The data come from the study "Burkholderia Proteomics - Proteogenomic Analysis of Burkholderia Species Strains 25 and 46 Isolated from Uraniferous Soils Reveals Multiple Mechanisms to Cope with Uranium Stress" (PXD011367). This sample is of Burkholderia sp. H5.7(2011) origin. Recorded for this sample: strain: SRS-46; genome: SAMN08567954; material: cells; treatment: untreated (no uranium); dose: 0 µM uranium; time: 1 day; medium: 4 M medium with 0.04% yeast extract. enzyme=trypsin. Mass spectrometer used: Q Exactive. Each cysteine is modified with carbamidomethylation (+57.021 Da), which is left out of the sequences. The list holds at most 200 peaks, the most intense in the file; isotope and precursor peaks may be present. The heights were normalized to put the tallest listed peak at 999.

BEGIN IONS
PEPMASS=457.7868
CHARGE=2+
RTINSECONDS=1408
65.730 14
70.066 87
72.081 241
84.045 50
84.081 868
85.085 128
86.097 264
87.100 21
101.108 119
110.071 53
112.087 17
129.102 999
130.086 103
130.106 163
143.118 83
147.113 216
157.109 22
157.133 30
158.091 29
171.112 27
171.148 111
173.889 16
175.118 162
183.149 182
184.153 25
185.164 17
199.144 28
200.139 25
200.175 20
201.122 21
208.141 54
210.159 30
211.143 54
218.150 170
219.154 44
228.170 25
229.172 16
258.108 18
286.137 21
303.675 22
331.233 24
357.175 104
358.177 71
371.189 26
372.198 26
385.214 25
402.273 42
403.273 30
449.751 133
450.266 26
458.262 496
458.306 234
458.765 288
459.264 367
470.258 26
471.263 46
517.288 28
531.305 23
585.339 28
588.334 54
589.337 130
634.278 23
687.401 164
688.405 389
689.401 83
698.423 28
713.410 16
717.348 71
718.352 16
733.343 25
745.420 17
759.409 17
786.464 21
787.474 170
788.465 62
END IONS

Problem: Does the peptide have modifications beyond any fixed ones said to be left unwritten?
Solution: No, none.

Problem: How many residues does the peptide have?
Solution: Its length is 9 residues.

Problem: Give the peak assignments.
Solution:
147.113 → y1 +K
218.150 → y2 +A
331.233 → y3 +I
402.273 → y4 +A
588.334 → y6 +AD
687.401 → y7 +V
786.464 → y8 +V
228.170 → b2 +KV
129.102 → y1-H2O
130.086 → y1-NH3
200.139 → y2-H2O
201.122 → y2-NH3
210.159 → b2-H2O
211.143 → b2-NH3
101.108 → a1
200.175 → a2
258.108 → internal ADA
286.137 → internal VAD
357.175 → internal VADA
371.189 → internal ADAI
72.081 → imm. V
84.081 → imm. K-NH3
86.097 → imm. L/I
85.085 → imm. K-NH3 13C
87.100 → imm. L/I 13C
130.106 → y1-H2O 13C
219.154 → y2 13C

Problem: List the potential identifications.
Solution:
* KVVADAIAK: near certain

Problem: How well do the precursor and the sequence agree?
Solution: Theoretical m/z = 457.7871, thus error = -0.7 ppm.

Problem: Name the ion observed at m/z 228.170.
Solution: The peak at m/z 228.170 belongs to b2, i.e. the first 2 residues (KV), charge 1+.

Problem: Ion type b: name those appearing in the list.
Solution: b2.

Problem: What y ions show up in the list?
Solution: y1, y2, y3, y4, y6, y7 and y8.